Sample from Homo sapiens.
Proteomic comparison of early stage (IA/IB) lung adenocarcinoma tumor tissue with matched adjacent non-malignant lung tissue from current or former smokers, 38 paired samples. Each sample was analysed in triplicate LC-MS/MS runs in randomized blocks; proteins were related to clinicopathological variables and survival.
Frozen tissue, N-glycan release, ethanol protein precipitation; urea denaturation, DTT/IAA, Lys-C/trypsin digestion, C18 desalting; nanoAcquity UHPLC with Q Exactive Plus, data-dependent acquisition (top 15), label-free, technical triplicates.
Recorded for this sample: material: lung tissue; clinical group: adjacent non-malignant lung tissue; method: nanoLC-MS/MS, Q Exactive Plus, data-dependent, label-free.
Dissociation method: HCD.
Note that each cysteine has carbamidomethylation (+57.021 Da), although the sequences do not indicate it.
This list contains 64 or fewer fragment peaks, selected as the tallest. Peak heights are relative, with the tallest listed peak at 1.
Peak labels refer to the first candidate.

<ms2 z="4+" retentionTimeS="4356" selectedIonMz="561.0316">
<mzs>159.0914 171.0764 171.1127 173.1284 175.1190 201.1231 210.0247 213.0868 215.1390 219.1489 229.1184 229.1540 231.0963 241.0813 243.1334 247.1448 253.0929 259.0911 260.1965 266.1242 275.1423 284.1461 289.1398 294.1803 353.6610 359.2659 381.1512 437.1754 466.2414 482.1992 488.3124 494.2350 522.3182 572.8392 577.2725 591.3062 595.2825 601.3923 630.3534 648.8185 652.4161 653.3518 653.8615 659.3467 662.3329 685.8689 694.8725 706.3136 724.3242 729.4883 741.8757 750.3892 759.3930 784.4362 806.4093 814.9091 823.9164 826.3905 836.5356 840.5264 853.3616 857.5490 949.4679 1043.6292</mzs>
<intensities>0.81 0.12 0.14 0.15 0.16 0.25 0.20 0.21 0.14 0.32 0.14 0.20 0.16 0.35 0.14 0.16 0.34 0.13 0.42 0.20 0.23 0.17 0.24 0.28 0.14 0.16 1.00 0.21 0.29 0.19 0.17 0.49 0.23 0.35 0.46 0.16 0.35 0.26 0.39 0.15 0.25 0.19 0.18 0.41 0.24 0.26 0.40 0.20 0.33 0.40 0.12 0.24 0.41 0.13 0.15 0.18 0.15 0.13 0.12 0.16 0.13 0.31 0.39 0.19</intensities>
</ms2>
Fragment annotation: y2+ 260.20, y3+ 359.27, y4+ 488.31, y5+ 601.39, y6+ 729.49, y7+ 857.55, y8+ 1043.63, y8++ 522.32, y9++ 572.84, y10++ 630.35, y11++ 694.87, y12++ 759.39, y13++ 823.92, b3+ 266.12, b4+ 381.15, b5+ 494.24, b6+ 595.28, b7+ 724.32, b8+ 853.36, y7-NH3+ 840.53, y11-H2O++ 685.87, y12-H2O++ 750.39, y13-H2O++ 814.91, b6-H2O+ 577.27, b6-H2O++ 289.14, b7-H2O+ 706.31, b7-H2O++ 353.66, a5+ 466.24, int(N[Deamidated]I-CO) 201.12, int(TE-H2O) 213.09, int(IT) 215.14, int(N[Deamidated]I) 229.12, int(TE) 231.10, int(EE-H2O) 241.08, int(LE) 243.13, int(HN[Deamidated]) 253.09, int(EE) 259.09, Imm-W 159.09
Peptide candidates:
* GAHN[Deamidated]ITEEEDTWQKLEVIK [0.99]
Chemical formula: C98H153N25O35
Calculated monoisotopic mass: 2240.0961 Da
Error: +0.5 ppm
Matched intensity: 68%
Cleavages seen: 15 of 18
Protein: Chymase (CMA1, P23946)
Location: 77-95
Residues the ladder does not order: G1-H3, I18-K19